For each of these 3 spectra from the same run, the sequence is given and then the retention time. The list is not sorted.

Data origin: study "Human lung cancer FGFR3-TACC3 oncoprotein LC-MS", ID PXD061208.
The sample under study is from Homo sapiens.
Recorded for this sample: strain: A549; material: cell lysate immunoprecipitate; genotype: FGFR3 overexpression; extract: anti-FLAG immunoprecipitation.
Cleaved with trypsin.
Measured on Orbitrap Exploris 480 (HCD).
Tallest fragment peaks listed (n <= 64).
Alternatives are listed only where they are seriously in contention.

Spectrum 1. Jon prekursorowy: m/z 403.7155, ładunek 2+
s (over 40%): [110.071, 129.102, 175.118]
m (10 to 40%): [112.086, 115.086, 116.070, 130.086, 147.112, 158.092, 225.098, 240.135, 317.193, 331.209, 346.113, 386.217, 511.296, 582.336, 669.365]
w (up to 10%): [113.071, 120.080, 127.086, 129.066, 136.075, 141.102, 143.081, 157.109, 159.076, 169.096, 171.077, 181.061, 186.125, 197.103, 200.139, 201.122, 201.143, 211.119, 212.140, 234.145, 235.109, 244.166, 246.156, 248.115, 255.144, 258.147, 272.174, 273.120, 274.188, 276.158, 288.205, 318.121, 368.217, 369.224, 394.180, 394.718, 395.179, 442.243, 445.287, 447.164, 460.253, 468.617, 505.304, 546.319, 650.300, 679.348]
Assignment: HSAPAAPR
How sure: 0.98
Labelled peaks: 110.071 -> immonium H; 112.086 -> immonium R-NH3; 115.086 -> internal-AA-CO; 141.102 -> internal-AP-CO; 143.081 -> internal-AA; 157.109 -> y1-H2O; 158.092 -> y1-NH3; 159.076 -> internal-SA; 169.096 -> internal-AP; 175.118 -> y1; 197.103 -> a2; 225.098 -> b2; 240.135 -> internal-APA; 255.144 -> y2-NH3; 272.174 -> y2; 511.296 -> y5; 582.336 -> y6; 669.365 -> y7
Retention time: 11.0 min

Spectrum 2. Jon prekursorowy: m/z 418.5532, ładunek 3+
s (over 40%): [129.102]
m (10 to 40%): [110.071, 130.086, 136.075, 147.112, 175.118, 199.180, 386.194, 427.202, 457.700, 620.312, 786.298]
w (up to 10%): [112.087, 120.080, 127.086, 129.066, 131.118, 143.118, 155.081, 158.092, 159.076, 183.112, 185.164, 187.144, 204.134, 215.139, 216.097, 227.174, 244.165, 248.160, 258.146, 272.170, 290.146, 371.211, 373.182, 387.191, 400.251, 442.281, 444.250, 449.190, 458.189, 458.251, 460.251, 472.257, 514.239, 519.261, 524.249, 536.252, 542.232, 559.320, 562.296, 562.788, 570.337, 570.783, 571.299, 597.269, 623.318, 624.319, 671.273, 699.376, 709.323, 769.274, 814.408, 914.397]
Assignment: ILLKDEDHDR
How sure: 0.99
Labelled peaks: 110.071 -> immonium H; 112.087 -> immonium R-NH3; 158.092 -> y1-NH3; 175.118 -> y1; 199.180 -> a2; 227.174 -> b2; 290.146 -> y2; 427.202 -> y3; 449.190 -> y7-NH3^2; 457.700 -> y7^2; 514.239 -> y8^2; 542.232 -> y4; 570.783 -> y9^2; 671.273 -> y5; 769.274 -> y6-NH3; 786.298 -> y6; 914.397 -> y7
Retention time: 17.0 min

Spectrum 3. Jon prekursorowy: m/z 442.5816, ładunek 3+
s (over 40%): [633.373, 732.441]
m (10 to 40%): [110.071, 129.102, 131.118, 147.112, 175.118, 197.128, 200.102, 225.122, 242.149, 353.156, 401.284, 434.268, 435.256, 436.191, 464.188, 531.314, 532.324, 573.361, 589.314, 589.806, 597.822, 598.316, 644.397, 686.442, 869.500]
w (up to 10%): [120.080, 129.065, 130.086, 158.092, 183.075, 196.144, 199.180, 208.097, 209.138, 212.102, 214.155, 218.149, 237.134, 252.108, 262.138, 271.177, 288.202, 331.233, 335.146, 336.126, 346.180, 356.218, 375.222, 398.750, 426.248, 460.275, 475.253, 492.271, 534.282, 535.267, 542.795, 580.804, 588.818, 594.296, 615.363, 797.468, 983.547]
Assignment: LQTNHVTMLLR
How sure: 0.99
Labelled peaks: 110.071 -> immonium H; 158.092 -> y1-NH3; 175.118 -> y1; 209.138 -> internal-HV-CO; 214.155 -> a2; 225.122 -> b2-NH3; 237.134 -> internal-HV; 242.149 -> b2; 252.108 -> internal-NH; 271.177 -> y2-NH3; 288.202 -> y2; 335.146 -> internal-TNH-H2O; 346.180 -> internal-TML; 353.156 -> internal-TNH; 401.284 -> y3; 426.248 -> y7-H2O^2; 435.256 -> y7^2; 492.271 -> y8^2; 532.324 -> y4; 534.282 -> y9-NH3^2; 542.795 -> y9^2; 594.296 -> b5; 597.822 -> y10-H2O^2; 598.316 -> y10-NH3^2; 615.363 -> y5-H2O; 633.373 -> y5; 732.441 -> y6; 869.500 -> y7; 983.547 -> y8
Retention time: 31.3 min